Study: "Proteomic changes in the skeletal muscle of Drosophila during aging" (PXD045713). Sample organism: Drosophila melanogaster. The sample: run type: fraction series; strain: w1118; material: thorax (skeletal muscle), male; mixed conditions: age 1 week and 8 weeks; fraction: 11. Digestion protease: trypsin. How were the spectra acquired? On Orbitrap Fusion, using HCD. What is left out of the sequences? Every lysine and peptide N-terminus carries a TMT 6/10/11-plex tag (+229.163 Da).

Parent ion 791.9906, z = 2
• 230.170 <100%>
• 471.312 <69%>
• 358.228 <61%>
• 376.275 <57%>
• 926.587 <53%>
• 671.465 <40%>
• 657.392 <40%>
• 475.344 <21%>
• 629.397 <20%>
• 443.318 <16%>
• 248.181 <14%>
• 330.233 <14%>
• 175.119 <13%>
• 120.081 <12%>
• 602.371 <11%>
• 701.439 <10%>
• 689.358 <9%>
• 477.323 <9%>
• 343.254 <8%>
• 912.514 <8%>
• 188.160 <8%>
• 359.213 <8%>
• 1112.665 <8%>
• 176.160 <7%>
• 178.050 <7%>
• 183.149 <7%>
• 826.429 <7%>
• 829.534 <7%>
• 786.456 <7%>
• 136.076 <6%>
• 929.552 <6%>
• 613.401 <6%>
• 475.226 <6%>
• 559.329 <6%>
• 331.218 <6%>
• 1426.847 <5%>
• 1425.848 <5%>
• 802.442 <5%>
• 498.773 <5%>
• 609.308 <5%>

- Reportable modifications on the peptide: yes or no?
  No, there is none to report.

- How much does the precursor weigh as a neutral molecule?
  Using (m/z − 1.00728) × 2, the mass is 1581.967 Da.

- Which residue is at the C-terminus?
  Lysine, symbol K.

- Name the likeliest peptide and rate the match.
  QLWPGTPVVK
Reliability: 0.99

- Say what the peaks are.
  whole tag	230.170
a1	330.233
b1	358.228
y1	376.275
a2	443.318
b2	471.312
y2	475.344
a3	629.397
b3	657.392
y4	671.465
y6	829.534
b6	912.514
y7	926.587
y8	1112.665

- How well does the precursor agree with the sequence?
  Expected m/z 791.9897; deviation +1.1 ppm.

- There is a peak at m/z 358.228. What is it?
  For m/z 358.228, the assignment is b1: the first residue (Q), charge 1+.

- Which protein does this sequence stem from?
  RE21313p (CG5199, Q8SXU1), residues 168 to 177 (not unique: other genes encoding it, 1).

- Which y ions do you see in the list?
  y1, y2, y4, y6, y7 and y8.